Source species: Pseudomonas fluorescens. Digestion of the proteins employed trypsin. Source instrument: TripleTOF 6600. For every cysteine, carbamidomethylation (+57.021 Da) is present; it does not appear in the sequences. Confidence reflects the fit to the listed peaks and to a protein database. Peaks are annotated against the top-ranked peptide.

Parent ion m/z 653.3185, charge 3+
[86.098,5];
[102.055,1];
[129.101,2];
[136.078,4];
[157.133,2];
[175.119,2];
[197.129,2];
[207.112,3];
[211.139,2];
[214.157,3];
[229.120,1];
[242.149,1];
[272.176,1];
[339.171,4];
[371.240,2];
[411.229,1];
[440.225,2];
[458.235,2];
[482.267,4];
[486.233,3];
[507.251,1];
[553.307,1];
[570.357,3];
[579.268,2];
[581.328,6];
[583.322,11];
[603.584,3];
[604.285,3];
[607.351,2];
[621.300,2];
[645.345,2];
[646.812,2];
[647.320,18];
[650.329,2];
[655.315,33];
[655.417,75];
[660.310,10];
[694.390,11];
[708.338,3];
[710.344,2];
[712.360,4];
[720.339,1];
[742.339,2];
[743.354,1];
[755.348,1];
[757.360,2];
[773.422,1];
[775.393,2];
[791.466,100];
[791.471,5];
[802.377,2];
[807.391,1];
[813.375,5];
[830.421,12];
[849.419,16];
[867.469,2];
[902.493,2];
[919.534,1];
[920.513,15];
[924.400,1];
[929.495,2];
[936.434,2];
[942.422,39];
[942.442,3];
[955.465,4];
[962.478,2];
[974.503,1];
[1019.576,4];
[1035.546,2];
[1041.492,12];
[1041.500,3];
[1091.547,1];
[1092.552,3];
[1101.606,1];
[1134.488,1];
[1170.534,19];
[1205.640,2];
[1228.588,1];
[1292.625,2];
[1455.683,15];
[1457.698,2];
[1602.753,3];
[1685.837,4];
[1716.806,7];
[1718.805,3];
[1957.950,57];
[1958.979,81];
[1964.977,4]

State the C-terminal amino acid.
R = arginine.

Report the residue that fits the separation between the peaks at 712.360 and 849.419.
Measured gap 137.059 versus residue mass 137.059: a match to histidine (H).

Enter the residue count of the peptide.
16 residues.

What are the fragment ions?
y1: 175.119
y2: 272.176
y3: 371.240
y5: 583.322
y6: 712.360
y7: 849.419
y11: 1292.625
y11++: 646.812
y12: 1455.683
y13: 1602.753
y14: 1716.806
b2: 242.149
b3-NH3: 339.171
b4-NH3: 486.233
b10-H2O: 1228.588
a2: 214.157
precursor-H2O+++: 647.320
precursor: 1957.950
L/I immonium: 86.098
E immonium: 102.055
Y immonium: 136.078

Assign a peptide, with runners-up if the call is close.
QINFYSDQIHEPDVPR (high, 99%)